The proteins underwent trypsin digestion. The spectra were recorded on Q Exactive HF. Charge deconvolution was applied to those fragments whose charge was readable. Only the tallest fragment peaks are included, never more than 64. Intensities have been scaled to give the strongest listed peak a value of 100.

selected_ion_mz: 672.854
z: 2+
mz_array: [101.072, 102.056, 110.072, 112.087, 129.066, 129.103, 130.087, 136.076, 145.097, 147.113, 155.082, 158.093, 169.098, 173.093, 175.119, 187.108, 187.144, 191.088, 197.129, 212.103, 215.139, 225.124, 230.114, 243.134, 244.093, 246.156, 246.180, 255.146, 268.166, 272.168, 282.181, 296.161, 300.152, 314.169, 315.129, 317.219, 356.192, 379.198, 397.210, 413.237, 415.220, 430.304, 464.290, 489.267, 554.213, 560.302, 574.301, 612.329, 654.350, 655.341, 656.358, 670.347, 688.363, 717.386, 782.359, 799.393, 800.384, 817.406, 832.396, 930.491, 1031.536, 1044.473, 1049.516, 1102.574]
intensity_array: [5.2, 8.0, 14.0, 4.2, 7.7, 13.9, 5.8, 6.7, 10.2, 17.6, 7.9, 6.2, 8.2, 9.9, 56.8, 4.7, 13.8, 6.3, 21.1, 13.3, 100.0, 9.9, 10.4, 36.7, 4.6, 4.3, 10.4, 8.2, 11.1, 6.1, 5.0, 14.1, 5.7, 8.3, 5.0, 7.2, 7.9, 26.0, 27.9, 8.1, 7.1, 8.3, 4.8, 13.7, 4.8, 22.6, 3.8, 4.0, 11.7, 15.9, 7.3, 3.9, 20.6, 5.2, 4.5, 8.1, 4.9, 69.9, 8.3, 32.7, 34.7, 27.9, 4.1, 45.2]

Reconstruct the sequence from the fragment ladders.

From precursor m/z 672.854 and charge 2+, the neutral mass comes to 1343.693 Da.

From a start of water plus a proton (19.018), the y ions read from the C-terminal end:
y1 147.113: +128.095 = K
y2 246.180: +99.067 = V
y4 489.267: +243.087 = possibly D + Q, or E + N, or G + W (order not shown)
y5 560.302: +71.035 = A
y6 688.363: +128.061 = Q
y7 817.406: +129.043 = E
y8 930.491: +113.085 = L/I
y9 1031.536: +101.045 = T
y10 1102.574: +71.038 = A
Taking the last y ion from MH+ leaves 242.13 = possibly E + L/I, or K + N (order not shown)

b fragments, read from the N-terminus, starting with one proton (1.007):
b2 243.134: +242.127 = possibly E + L/I, or K + N (order not shown)
b3 314.169: +71.035 = A
b4 415.220: +101.051 = T

Partial sequence: [242.127]ATLEQA[243.087]VK. L = Leu or Ile.

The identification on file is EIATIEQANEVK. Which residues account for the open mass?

- EI: calculated 242.127, observed 242.127
- NE: calculated 243.086, observed 243.087
The whole peptide comes to 1343.693 Da, against 1343.693 measured.

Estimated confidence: almost certain
Fragment matches: 215.139 -> a2, 817.406 -> y7, 1102.574 -> y10, 243.134 -> b2, 1031.536 -> y9, 930.491 -> y8, 397.210 -> b4-H2O, 560.302 -> y5, 688.363 -> y6, 147.113 -> y1, 296.161 -> b3-H2O, 129.103 -> y1-H2O, 489.267 -> y4, 246.180 -> y2, 145.097 -> AT-CO internal, 225.124 -> b2-H2O, 173.093 -> AT internal, 314.169 -> b3, 799.393 -> y7-H2O, 102.056 -> a1, 155.082 -> AT-H2O internal, 415.220 -> b4, 130.087 -> y1-NH3, 101.072 -> immonium Q, 315.129 -> ANE internal, 800.384 -> y7-NH3, 244.093 -> NE internal, 670.347 -> y6-H2O